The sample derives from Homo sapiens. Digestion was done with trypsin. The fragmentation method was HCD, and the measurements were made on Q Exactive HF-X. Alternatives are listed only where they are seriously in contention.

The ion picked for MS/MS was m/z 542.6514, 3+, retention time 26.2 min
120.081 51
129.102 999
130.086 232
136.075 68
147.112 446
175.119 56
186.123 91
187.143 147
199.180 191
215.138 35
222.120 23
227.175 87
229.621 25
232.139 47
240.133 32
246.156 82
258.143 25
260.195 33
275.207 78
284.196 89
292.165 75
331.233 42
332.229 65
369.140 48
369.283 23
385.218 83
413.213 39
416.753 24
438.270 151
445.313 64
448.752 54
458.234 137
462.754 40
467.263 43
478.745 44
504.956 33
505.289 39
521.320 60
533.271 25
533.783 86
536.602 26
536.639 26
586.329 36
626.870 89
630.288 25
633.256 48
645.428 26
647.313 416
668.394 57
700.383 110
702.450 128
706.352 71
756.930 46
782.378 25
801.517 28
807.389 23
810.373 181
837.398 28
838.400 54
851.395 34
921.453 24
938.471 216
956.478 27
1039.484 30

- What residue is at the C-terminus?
  Lysine (K).

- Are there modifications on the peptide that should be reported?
  Yes, it bears oxidation on M3.

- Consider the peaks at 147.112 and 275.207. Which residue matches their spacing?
  The step is 128.095; lysine (K) has residue mass 128.095 and matches it.

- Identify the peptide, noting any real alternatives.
  LLM[Oxidation]HGKEVGSIIGKK (prob. 99%)

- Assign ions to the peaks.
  [(129.10, "y1-H2O"), (147.11, "y1"), (130.09, "y1-NH3"), (199.18, "a2"), (702.45, "y7"), (700.38, "y13^2+"), (284.20, "internal-IIG"), (626.87, "y12^2+"), (227.18, "b2"), (275.21, "y2"), (332.23, "y3"), (445.31, "y4"), (521.32, "y10-NH3^2+"), (756.93, "y14^2+"), (467.26, "y13^3+"), (462.75, "b8^2+"), (413.21, "b7^2+"), (505.29, "y14^3+ iso1"), (504.96, "y14^3+"), (240.13, "internal-GSI-H2O"), (801.52, "y8"), (645.43, "y6"), (258.14, "internal-GSI")]